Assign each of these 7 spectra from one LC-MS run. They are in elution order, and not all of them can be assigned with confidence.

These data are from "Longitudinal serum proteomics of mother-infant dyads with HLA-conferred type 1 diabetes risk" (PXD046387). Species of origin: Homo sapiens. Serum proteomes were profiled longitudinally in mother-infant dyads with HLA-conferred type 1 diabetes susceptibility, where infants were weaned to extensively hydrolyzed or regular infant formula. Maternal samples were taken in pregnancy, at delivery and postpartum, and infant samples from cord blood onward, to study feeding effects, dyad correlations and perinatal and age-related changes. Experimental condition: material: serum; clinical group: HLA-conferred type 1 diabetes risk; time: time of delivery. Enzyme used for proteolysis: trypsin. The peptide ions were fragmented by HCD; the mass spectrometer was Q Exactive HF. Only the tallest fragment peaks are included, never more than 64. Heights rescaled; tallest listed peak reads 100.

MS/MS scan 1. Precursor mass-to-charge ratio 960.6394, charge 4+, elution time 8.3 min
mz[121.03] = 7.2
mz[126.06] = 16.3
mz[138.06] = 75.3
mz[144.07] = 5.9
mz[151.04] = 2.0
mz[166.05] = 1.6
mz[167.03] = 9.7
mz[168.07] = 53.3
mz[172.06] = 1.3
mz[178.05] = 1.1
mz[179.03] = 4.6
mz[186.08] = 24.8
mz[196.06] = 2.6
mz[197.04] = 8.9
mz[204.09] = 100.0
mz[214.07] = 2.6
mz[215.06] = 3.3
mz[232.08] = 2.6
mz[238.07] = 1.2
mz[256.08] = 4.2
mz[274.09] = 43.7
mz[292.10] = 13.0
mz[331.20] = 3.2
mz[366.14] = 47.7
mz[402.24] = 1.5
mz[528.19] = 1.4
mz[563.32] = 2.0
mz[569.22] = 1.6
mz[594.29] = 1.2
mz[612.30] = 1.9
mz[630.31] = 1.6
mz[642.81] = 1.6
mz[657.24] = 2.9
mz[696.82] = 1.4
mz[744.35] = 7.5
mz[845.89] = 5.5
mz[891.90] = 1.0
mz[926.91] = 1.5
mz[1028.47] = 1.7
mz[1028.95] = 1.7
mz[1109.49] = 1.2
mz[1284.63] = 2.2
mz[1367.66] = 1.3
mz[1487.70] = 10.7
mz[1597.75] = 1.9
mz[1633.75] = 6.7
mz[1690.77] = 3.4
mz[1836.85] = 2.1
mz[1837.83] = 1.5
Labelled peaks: none made
Candidates: not identified

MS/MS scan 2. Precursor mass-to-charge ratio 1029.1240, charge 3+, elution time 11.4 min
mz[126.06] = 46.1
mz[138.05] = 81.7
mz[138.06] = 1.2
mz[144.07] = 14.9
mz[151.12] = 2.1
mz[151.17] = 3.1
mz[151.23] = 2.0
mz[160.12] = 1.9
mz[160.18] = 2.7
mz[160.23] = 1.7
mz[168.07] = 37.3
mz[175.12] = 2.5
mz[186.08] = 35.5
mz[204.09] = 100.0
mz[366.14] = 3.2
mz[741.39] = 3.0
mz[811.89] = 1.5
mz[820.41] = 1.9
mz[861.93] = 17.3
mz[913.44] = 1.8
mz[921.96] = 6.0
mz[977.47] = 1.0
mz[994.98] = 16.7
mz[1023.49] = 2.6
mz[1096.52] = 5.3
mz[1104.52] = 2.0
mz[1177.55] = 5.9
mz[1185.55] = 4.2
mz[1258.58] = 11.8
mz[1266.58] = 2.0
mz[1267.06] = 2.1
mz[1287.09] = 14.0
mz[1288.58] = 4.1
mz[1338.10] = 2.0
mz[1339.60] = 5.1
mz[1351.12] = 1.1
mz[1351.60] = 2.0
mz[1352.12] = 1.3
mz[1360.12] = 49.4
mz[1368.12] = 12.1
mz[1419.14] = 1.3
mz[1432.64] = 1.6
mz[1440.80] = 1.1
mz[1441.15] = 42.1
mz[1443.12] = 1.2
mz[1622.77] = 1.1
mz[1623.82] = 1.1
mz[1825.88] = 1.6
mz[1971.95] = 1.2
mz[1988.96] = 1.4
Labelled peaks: none made
Candidates: unassigned

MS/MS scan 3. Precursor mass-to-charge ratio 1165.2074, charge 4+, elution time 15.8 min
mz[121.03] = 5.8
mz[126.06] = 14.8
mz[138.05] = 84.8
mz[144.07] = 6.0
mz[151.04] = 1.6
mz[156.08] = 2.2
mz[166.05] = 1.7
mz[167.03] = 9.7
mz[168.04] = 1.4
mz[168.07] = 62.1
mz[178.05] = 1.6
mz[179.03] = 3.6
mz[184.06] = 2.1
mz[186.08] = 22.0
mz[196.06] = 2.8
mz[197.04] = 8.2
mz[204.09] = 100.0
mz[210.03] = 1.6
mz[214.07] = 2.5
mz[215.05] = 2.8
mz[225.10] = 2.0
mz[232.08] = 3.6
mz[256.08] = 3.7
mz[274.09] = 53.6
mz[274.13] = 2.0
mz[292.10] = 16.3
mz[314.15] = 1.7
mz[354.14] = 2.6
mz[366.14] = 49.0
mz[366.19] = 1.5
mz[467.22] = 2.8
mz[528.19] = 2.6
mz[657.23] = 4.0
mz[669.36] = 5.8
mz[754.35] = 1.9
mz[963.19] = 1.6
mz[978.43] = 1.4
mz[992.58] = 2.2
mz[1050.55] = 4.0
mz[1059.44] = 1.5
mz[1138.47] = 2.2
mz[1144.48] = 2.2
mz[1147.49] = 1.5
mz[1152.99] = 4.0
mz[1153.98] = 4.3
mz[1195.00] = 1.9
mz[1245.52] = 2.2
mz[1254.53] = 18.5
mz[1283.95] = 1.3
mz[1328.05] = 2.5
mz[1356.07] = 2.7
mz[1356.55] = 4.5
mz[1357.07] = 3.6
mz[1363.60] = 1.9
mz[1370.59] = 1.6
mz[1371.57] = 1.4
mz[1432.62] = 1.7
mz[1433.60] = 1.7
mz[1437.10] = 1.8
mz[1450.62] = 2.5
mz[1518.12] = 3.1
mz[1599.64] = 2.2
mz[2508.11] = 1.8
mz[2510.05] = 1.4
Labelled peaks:
y1+ +H 156.08
y3+ +AS 314.15
b2+ +SH 225.10
b3+ +E 354.14
b4+ +I 467.22
b6+ +WT 754.35
b8+ +HS 978.43
b9+ +C[+57.0215] 1138.47
b12+ +PQS 1450.62
b12-H2O+ 1432.62
b12-NH3+ 1433.60
HexNAc fragment oxonium 138.05
HexNAc fragment oxonium 144.07
HexNAc-2H2O oxonium 168.07
HexNAc-H2O oxonium 186.08
HexNAc oxonium 204.09
HexHexNAc oxonium 366.14
Hex2HexNAc oxonium 528.19
Y0++ 1152.99
Y1++ 1254.53
Y2++ 1356.07
Y3++ 1437.10
Y4++ 1518.12
Candidates: {"SHEIWTHSC[+57.0215]PQSPGNGTDASH carrying about 2353 Da of N-glycan of unsettled composition": "good, 90%"}

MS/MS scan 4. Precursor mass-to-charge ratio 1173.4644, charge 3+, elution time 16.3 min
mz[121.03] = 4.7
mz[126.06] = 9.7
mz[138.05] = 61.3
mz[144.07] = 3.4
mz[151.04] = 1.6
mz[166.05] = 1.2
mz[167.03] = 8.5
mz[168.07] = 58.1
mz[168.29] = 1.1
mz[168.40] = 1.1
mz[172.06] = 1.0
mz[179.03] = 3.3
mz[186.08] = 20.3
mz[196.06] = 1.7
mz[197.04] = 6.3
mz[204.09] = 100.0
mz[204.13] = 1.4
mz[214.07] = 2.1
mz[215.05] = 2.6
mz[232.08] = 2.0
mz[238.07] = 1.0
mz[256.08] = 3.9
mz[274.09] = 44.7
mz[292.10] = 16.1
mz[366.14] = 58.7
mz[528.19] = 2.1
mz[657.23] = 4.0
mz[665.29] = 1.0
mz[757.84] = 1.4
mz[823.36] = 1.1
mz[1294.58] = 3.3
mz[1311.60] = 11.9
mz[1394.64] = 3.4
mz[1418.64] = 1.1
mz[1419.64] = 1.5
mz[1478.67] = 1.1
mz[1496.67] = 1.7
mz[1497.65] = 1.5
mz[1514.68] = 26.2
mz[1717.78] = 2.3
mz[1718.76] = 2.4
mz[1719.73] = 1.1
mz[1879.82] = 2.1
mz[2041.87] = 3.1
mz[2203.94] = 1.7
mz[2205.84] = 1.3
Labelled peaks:
y2+ +GK 204.13
y6+ 665.29
y8+ +GT 823.36
HexNAc fragment oxonium 138.05
HexNAc fragment oxonium 144.07
HexNAc-2H2O oxonium 168.07
HexNAc-H2O oxonium 186.08
HexNAc oxonium 204.09
NeuAc-H2O oxonium 274.09
NeuAc oxonium 292.10
HexHexNAc oxonium 366.14
Hex2HexNAc oxonium 528.19
HexHexNAcNeuAc oxonium 657.23
Y1++ 757.84
Y0+ 1311.60
Y1+ 1514.68
Y2+ 1717.78
Y3+ 1879.82
Y4+ 2041.87
Y5+ 2203.94
Candidates: {"FLNN[+2204.7724]GTC[+57.0215]TAEGK isolated at M+2": "good, 90%"}
PTMs: an N-glycan of composition HexNAc4Hex5NeuAc2 on N4 and carbamidomethylation on C7

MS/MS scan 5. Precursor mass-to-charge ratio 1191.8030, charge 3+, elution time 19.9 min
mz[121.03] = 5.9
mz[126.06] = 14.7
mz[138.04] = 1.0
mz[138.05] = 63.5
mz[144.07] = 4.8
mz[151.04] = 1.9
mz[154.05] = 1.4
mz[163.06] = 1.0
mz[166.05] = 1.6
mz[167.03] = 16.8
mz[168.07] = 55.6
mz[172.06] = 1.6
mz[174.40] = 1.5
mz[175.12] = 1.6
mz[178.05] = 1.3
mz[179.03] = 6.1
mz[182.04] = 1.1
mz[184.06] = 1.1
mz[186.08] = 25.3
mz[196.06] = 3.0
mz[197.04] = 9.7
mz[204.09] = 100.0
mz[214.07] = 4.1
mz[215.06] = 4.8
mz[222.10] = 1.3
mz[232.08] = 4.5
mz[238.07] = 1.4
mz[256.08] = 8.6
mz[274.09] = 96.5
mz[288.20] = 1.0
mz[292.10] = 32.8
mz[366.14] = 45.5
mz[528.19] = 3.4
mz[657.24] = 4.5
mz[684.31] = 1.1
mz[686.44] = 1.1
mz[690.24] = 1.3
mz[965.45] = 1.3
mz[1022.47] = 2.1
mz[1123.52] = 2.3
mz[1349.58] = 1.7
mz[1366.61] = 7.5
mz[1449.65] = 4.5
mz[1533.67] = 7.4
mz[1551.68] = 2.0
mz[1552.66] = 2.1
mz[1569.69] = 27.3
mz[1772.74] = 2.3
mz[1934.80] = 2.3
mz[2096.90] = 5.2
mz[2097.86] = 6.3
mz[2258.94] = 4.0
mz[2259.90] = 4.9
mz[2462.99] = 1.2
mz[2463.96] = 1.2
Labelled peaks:
y1+ +R 175.12
y2+ +I 288.20
y7+ 965.45
y8+ +G 1022.47
y9+ +T 1123.52
HexNAc fragment oxonium 138.05
HexNAc fragment oxonium 144.07
HexNAc-2H2O oxonium 168.07
HexNAc-H2O oxonium 186.08
HexNAc oxonium 204.09
NeuAc-H2O oxonium 274.09
NeuAc oxonium 292.10
HexHexNAc oxonium 366.14
Hex2HexNAc oxonium 528.19
HexHexNAcNeuAc oxonium 657.24
Y0+ 1366.61
Y1+ 1569.69
Y2+ 1772.74
Y3+ 1934.80
Candidates: {"N[+2204.7724]ETGPYQC[+57.0215]EIR isolated at M+2": "good, 90%"}
PTMs: an N-glycan of composition HexNAc4Hex5NeuAc2 on N1 and carbamidomethylation on C8

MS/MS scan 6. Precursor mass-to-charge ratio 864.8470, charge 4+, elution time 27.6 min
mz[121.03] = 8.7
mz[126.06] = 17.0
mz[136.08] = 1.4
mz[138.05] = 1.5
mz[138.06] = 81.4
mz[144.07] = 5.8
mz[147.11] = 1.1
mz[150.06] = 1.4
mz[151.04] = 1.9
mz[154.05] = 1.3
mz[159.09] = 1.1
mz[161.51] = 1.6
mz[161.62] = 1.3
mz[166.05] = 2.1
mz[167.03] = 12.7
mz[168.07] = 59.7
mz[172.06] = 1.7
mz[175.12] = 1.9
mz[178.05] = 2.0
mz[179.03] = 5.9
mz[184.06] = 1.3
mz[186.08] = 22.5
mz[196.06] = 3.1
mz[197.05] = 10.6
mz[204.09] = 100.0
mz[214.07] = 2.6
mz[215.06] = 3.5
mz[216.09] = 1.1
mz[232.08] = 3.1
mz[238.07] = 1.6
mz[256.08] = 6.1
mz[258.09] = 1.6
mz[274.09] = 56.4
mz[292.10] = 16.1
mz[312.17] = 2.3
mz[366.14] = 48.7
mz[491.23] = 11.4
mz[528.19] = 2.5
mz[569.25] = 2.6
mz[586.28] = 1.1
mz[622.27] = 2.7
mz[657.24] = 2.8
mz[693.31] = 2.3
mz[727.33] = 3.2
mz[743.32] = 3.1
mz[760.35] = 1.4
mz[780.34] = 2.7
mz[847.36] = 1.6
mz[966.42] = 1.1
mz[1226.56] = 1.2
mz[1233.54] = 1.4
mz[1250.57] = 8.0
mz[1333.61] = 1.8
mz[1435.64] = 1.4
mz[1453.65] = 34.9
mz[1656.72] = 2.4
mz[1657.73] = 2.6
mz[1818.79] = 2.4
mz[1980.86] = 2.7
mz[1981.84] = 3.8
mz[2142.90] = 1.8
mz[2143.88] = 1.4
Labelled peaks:
y1+ +K 147.11
y4+ +PSC[+57.0215] 491.23
y5+ +M 622.27
y6+ +A 693.31
y7+ +S 780.34
y8+ +W 966.42
y10++ +GN 569.25
b7+ 760.35
b7-NH3+ 743.32
HexNAc fragment oxonium 138.06
HexNAc fragment oxonium 144.07
HexNAc-2H2O oxonium 168.07
HexNAc-H2O oxonium 186.08
HexNAc oxonium 204.09
NeuAc-H2O oxonium 274.09
NeuAc oxonium 292.10
HexHexNAc oxonium 366.14
Hex2HexNAc oxonium 528.19
HexHexNAcNeuAc oxonium 657.24
Y1++ 727.33
Y0+ 1250.57
Y1+ 1453.65
Y2+ 1656.72
Y3+ 1818.79
Y4+ 1980.86
Y5+ 2142.90
imm(W) 159.09
Y2+ 13C 1657.73
Candidates: {"LGNWSAMPSC[+57.0215]K carrying about 2206 Da of N-glycan of unsettled composition": "good, 90%"}

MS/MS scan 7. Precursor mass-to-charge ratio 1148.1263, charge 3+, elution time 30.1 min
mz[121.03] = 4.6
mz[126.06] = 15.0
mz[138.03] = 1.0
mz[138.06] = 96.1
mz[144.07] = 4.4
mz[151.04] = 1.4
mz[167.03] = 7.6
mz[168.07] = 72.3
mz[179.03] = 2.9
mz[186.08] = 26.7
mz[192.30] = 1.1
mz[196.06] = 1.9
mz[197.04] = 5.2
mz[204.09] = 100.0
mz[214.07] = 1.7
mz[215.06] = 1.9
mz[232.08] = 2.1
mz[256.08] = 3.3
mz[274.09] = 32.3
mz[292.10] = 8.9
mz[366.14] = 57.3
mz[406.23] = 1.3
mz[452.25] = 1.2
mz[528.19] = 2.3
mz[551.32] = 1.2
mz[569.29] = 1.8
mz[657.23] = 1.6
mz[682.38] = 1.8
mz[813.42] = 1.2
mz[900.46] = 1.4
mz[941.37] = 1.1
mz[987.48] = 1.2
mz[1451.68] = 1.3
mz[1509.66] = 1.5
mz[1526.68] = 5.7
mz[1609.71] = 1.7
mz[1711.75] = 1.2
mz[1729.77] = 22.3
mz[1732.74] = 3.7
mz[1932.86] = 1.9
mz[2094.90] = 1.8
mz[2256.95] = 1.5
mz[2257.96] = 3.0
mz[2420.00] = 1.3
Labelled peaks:
y4+ 406.23
y5+ +Y 569.29
y6+ +L 682.38
y7+ +M 813.42
y8+ +S 900.46
y9+ +S 987.48
b8-NH3+ 941.37
HexNAc fragment oxonium 138.06
HexNAc fragment oxonium 144.07
HexNAc-2H2O oxonium 168.07
HexNAc-H2O oxonium 186.08
HexNAc oxonium 204.09
NeuAc-H2O oxonium 274.09
NeuAc oxonium 292.10
HexHexNAc oxonium 366.14
Hex2HexNAc oxonium 528.19
HexHexNAcNeuAc oxonium 657.23
Y0+ 1526.68
Y1+ 1729.77
Y2+ 1932.86
Y3+ 2094.90
Y4+ 2256.95
Y4+ 13C 2257.96
Candidates: {"YDFN[+1913.6770]SSMLYSTAK isolated at M+2": "good, 90%"}
PTMs: an N-glycan of composition HexNAc4Hex5NeuAc1 on N4